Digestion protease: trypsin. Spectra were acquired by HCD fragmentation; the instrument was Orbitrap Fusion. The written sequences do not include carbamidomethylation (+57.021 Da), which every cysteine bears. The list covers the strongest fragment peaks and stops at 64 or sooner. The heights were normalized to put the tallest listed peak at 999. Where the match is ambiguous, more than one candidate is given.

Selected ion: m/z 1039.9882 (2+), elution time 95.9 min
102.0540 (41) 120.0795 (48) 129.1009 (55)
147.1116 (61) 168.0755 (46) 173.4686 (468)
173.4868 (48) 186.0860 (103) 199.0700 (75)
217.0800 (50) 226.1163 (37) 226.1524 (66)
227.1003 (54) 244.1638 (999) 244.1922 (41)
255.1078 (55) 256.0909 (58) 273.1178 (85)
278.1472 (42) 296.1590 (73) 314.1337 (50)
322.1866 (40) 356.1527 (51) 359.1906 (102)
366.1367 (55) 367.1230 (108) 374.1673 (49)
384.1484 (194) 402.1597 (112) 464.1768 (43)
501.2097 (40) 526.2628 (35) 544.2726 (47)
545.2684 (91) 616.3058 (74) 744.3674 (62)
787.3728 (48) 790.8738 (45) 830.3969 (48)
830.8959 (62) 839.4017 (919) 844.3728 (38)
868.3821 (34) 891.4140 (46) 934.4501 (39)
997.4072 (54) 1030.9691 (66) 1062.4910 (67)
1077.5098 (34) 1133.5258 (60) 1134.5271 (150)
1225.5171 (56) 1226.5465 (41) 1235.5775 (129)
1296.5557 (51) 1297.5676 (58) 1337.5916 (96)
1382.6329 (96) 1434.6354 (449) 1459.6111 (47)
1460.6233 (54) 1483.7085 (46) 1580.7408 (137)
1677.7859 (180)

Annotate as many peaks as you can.
147.1116: y1 | 244.1638: y2 | 359.1906: y3 | 545.2684: y4 | 616.3058: y5 | 744.3674: y6 | 1077.5098: y8 | 1134.5271: y9 | 1235.5775: y10 | 1382.6329: y11 | 1580.7408: y13 | 790.8738: y13 2+ | 1677.7859: y14 | 839.4017: y14 2+ | 186.0860: b2 | 273.1178: b3 | 402.1597: b4 | 844.3728: b8 | 129.1009: y1-H2O | 226.1524: y2-H2O | 830.3969: y14-H2O 2+ | 830.8959: y14-NH3 2+ | 168.0755: b2-H2O | 255.1078: b3-H2O | 256.0909: b3-NH3 | 384.1484: b4-H2O | 374.1673: a4 | 1030.9691: p-H2O 2+ | 199.0700: int. SE-H2O | 217.0800: int. SE | 227.1003: int. EP | 278.1472: int. PPT-H2O | 296.1590: int. PPT | 314.1337: int. SEP | 501.2097: int. QAWD | 544.2726: int. PPTFT | 102.0540: imm(E) | 120.0795: imm(F)

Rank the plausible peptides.
QGSEPPTFTGWFQAWDPK
Estimated confidence: almost certain

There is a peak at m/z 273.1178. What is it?
m/z 273.1178 is b3: the first 3 residues (QGS), charge 1+.

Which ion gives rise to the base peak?
The m/z 244.1638 peak is y2, meaning the last 2 residues (PK), charge 1+.

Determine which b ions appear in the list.
b2, b3, b4 and b8.

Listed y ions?
y1, y2, y3, y4, y5, y6, y8, y9, y10, y11, y13 and y14.